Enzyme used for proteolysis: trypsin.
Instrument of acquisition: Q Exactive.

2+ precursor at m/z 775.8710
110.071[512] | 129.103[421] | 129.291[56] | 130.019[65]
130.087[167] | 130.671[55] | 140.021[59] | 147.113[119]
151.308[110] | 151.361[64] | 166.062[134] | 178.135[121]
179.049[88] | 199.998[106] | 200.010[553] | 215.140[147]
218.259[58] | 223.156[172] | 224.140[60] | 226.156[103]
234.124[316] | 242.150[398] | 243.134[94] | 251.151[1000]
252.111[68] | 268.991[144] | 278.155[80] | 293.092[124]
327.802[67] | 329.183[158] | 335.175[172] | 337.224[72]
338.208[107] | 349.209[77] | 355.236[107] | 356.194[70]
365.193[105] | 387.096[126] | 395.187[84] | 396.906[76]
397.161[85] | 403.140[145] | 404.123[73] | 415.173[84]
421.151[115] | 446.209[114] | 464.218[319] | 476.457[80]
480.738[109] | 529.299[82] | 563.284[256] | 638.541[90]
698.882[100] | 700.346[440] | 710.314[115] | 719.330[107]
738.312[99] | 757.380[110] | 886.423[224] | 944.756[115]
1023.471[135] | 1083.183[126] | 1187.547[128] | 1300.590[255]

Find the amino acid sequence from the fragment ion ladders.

With m/z 775.8710 and charge 2+, the precursor has a neutral mass of 1549.727 Da.

Here is the y series, read from the C-terminus and starting from water plus a proton (19.018):
y1 147.113: +128.095 = K
y2 278.155: +131.042 = M
y3 335.175: +57.020 = G
y4 464.218: +129.043 = E
y5 563.284: +99.066 = V
y6 700.346: +137.062 = H
y7 886.423: +186.077 = W
y? 1300.590: +414.167 = unidentified residues
Delta mass, final y ion to intact peptide (MH+): 250.14 = possibly H + L/I (order not shown)

b series (read from the N-terminus; start 1.007, a proton):
b2 251.151: +250.144 = possibly H + L/I (order not shown)
b3 365.193: +114.042 = N

The complement of y 886.423 lies 300.13 from b 365.193: possibly H + Y, or N + W (order not shown)

These singly charged ions give only part of the sequence: <gap 250.144>N<gap 300.13>WHVEGMK.

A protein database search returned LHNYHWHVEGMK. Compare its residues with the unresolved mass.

250.144 Da is LH, whose residues add up to 250.143.
300.13 Da is YH, whose residues add up to 300.122.
Total: 1549.725 Da calculated, 1549.727 Da from the precursor.

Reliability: 99%
Marked peaks: 110.071 (immonium H) | 129.103 (y1-18) | 130.087 (y1-17) | 147.113 (y1) | 223.156 (a2) | 251.151 (b2) | 252.111 (internal HN) | 278.155 (y2) | 335.175 (y3) | 365.193 (b3) | 415.173 (internal HNY) | 446.209 (y4-18) | 464.218 (y4) | 563.284 (y5) | 700.346 (y6) | 719.330 (y11^2) | 886.423 (y7) | 1300.590 (y10)